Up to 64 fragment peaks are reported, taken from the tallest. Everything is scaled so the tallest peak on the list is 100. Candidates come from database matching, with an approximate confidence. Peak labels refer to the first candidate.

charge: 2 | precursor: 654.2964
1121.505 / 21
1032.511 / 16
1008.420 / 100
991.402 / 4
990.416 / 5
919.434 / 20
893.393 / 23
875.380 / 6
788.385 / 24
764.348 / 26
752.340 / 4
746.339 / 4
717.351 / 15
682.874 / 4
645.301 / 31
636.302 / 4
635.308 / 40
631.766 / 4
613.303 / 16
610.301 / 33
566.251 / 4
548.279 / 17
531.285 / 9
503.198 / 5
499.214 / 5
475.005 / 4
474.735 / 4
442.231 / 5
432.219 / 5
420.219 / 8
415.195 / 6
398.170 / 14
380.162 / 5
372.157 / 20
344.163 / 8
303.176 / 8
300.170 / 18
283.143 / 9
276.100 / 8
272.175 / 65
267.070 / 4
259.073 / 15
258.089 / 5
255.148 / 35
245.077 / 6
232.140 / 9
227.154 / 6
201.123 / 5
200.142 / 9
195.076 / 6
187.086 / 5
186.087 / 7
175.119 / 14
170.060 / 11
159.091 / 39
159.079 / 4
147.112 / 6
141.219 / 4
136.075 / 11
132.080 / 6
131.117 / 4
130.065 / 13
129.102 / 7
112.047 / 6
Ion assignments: immonium W at 159.091; y(1) at 175.119; y(2) at 232.140; internal-DE at 245.077; a(2) at 272.175; b(2) at 300.170; b(3) at 415.195; y(4) at 420.219; y(6) at 548.279; y(7) at 635.308; y(8)-H2O at 746.339; y(8) at 764.348; y(9)-H2O at 875.380; y(9) at 893.393; y(10)-H2O at 990.416; y(10)-NH3 at 991.402; y(10) at 1008.420; y(11) at 1121.505
Top candidate: WLDEESGASTGR (99%)
Mods: none
Calculated monoisotopic mass: 1306.5790 Da
Share of listed intensity explained: 48%
Residues the ladder does not order: G7-A8, S9-T10

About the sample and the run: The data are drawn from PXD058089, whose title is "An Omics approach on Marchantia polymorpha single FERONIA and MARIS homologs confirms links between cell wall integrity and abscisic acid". The sample analysed here came from Marchantia polymorpha. Experimental condition: run type: fraction series; material: thallus with rhizoids; pooled conditions: Tak-1, Tak-2, Mpfer-1, Mpmri-1; extract: strong cation exchange fractionation; fraction: SCX fraction 5. Digestion protease: trypsin. Instrument: Q Exactive Plus, HCD.